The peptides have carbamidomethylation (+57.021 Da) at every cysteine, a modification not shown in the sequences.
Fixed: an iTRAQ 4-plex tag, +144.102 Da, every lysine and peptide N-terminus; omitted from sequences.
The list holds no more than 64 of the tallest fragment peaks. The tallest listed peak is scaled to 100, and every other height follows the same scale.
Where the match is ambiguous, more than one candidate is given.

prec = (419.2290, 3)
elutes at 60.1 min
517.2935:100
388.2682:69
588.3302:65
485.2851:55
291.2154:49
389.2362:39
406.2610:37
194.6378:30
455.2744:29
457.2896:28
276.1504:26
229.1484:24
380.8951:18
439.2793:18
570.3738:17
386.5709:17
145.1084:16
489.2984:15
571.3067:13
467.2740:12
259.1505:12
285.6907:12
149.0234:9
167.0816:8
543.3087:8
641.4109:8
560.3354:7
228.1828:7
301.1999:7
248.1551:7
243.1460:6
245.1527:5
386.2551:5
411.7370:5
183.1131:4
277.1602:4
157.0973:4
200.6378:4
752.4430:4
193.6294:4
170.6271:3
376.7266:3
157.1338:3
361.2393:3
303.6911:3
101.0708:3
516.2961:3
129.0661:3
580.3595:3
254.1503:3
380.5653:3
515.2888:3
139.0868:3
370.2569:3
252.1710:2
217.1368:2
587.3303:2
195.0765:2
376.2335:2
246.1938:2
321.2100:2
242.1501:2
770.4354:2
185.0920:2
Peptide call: MLQAIS[Phospho]PK
Confidence: low
Lower-ranked matches: MLQALS[Phospho]PK - low
The I/L forms fit the peaks equally well.
Measured neutral mass: 1254.665 Da
Marked peaks (top candidate): imm(Q) = 101.0708; intact tag = 145.1084; y2++ = 194.6378; y3-H3PO4++ = 229.1484; internal LQ = 242.1501; a1+ = 248.1551; b1+ = 276.1504; y4-H3PO4++ = 285.6907; y1+ = 291.2154; y5-H3PO4++ = 321.2100; a2+ = 361.2393; y2-H2O+ = 370.2569; p-H3PO4+++ = 386.5709; y2+ = 388.2682; b2+ = 389.2362; y3-H3PO4+ = 457.2896; a3+ = 489.2984; b3+ = 517.2935; a4+ = 560.3354; y4-H3PO4+ = 570.3738; b4-NH3+ = 571.3067; b4+ = 588.3302; y5-H3PO4+ = 641.4109; b6-H3PO4+ = 770.4354

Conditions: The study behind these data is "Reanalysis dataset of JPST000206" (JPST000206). Sample organism: Homo sapiens. IMAC phosphopeptide enrichment, iTRAQ labelling (metastatic 116/117, parent 114/115), SCX fractionation, reversed-phase LC-MS/MS on LTQ Orbitrap Velos with HCD or CID fragmentation. Sample conditions: strain: HCT116; material: cells; extract: IMAC phosphopeptide enrichment; itraq mix: metastatic clone (116, 117) and non-metastatic parent clone (114, 115). For digestion, trypsin was used. Acquisition instrument: LTQ Orbitrap Velos.